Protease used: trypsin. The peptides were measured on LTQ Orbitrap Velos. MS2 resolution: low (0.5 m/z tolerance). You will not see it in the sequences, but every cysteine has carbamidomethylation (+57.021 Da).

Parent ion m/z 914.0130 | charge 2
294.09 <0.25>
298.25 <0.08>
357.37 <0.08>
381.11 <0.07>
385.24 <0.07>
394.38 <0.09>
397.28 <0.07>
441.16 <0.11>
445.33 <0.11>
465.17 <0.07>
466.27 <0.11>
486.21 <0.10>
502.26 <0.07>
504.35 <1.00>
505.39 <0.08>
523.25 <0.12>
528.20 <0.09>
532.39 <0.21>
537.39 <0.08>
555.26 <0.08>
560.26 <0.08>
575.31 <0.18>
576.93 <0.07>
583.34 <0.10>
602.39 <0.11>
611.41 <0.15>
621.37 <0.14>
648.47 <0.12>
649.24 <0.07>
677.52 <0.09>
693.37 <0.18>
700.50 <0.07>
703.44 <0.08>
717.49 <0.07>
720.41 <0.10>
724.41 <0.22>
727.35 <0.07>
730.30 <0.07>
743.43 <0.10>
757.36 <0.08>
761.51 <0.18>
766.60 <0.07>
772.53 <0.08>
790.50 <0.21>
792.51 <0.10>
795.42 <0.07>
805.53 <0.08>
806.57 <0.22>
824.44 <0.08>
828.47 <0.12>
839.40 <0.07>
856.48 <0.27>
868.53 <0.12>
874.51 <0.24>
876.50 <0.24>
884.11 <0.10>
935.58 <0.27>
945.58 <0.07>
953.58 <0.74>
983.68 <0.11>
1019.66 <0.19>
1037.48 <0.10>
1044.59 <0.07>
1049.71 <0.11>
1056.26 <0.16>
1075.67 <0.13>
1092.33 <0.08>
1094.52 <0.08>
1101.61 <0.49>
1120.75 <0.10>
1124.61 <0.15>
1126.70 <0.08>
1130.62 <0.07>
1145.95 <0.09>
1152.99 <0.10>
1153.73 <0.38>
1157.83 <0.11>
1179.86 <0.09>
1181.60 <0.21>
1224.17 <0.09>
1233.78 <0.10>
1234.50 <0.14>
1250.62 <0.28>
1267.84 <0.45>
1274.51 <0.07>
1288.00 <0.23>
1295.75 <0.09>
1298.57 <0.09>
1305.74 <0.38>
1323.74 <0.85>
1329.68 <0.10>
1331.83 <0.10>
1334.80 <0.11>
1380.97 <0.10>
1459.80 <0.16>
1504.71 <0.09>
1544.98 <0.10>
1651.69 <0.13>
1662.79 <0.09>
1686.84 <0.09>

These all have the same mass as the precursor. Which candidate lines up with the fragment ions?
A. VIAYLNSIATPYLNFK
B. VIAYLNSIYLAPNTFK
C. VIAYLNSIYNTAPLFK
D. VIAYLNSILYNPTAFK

Candidate C: VIAYLNSIYNTAPLFK. Matching b and y ions: 11 for A, 13 for B, 15 for C and 12 for D.

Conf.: firm, 99%
Annotated peaks: y4 = 504.35 | b12 = 1323.74 | y8 = 953.58 | y11 = 1267.84 | y10 = 1153.73 | b12-18 = 1305.74 | y8-18 = 935.58 | b8-18 = 856.48 | y2 = 294.09 | b8 = 874.51 | a5 = 532.39 | y7 = 790.50 | b9-18 = 1019.66 | b7 = 761.51 | y5 = 575.31 | b7-18 = 743.43 | b9 = 1037.48 | a12 = 1295.75 | b5 = 560.26 | y13^2+ or y7-18 = 772.53 | y4 isotope = 505.39